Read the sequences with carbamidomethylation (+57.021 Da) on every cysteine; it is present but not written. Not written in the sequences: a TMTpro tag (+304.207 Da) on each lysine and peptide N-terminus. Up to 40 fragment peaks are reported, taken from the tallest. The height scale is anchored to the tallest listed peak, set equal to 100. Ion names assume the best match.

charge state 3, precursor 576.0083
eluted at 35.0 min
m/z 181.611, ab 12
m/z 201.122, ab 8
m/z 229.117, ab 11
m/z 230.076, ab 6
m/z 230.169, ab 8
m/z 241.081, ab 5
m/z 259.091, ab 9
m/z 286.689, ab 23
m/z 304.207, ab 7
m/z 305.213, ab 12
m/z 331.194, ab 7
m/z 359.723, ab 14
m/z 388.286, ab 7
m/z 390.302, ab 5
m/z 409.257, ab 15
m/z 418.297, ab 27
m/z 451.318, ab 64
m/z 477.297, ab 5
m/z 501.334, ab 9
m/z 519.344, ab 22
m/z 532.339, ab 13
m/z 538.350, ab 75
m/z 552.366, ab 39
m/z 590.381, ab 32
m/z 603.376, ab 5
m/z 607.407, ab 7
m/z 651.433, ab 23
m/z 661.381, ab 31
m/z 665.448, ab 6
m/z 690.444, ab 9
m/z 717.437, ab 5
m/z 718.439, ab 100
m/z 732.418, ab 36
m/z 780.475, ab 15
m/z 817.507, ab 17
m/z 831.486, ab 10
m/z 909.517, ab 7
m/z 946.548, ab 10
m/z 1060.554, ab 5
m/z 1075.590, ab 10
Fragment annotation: y1 +K 451.318, y2 +S 538.350, y3 +L 651.433, y4 +E 780.475, y5 +E 909.517, b1 +L 418.297, b2 +T 519.344, b3 +A 590.381, b4 +Q 718.439, b5 +V 817.507, b6 +E 946.548, b7 +E 1075.590, b2-H2O 501.334, a1 390.302, a4 690.444, int(LS) 201.122, int(VE) 229.117, int(EE-H2O) 241.081, int(EE) 259.091, tag ion 305.213
Peptide call: LTAQVEELSK
Certainty: fairly confident, 90%
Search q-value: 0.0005
Measured neutral mass: 1725.003 Da
Residues the ladder does not order: none

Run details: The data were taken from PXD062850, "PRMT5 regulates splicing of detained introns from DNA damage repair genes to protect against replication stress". The sample originates from Homo sapiens. The study asks why Merkel cell carcinoma cells are sensitive to PRMT5 inhibition. Cells were treated with a PRMT5 inhibitor for 4, 8 or 12 days and profiled by multiplexed TMT proteomics, alongside CRISPR screening and transcriptome analysis of detained intron splicing. Urea lysis, reduction and alkylation, chloroform-methanol precipitation, LysC/trypsin digestion, TMT labelling, basic pH reversed-phase fractionation (96 concatenated to 24, 12 analysed), LC-MS/MS on Orbitrap Eclipse. Sample details: material: Merkel cell carcinoma cells. The proteins had been digested by trypsin. Peptides were fragmented with HCD and the spectra were recorded on Orbitrap Eclipse.